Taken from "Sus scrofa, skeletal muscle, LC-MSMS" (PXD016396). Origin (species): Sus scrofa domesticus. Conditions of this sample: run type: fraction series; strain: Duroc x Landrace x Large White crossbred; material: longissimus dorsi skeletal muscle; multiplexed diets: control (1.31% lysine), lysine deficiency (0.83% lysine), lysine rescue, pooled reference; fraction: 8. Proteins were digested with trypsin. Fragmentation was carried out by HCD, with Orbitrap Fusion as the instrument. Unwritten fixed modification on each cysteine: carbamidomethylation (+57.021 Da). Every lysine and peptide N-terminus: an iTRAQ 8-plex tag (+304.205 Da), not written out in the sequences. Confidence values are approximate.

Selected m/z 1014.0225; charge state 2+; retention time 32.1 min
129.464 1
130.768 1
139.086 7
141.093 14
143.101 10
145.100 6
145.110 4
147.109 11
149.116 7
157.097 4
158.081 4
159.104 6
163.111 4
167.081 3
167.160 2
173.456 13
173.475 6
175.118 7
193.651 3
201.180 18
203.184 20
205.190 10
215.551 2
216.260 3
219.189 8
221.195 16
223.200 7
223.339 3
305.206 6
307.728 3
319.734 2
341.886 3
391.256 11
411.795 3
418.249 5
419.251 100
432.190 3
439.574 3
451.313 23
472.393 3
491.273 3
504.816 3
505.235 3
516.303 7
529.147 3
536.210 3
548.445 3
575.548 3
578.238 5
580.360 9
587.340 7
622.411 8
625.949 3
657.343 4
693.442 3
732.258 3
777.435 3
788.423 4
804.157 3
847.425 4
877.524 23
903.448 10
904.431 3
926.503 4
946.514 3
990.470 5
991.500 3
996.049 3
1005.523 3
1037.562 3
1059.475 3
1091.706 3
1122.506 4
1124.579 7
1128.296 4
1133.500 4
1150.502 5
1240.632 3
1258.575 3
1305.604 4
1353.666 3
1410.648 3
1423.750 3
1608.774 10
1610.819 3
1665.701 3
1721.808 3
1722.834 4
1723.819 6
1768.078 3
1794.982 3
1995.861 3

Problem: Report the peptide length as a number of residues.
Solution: Number of residues: 13.

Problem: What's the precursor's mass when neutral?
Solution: 2026.030 Da; that is (m/z − 1.00728) times 2.

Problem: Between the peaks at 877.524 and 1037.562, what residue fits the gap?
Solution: The peaks are 160.038 apart, matching cysteine (C) with carbamidomethylation with residue mass 160.031.

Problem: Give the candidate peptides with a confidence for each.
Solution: NPASNDSCPSLEK (0.99)

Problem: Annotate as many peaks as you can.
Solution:
- a1, 391.256
- b1, 419.251
- y1, 451.313
- b2, 516.303
- y2, 580.360
- b3, 587.340
- b4-NH3, 657.343
- y3, 693.442
- b5, 788.423
- y5, 877.524
- b6, 903.448
- b7, 990.470
- parent-NH3^2, 1005.523
- y6, 1037.562
- a8, 1122.506
- y7, 1124.579
- b8-NH3, 1133.500
- b8, 1150.502
- y9, 1353.666
- y12, 1608.774

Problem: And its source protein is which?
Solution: Junctophilin (JPH1, A0A8D1FWG6), residues 614 to 626 (shared; other genes: 1).

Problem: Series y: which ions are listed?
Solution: y1, y2, y3, y5, y6, y7, y9 and y12.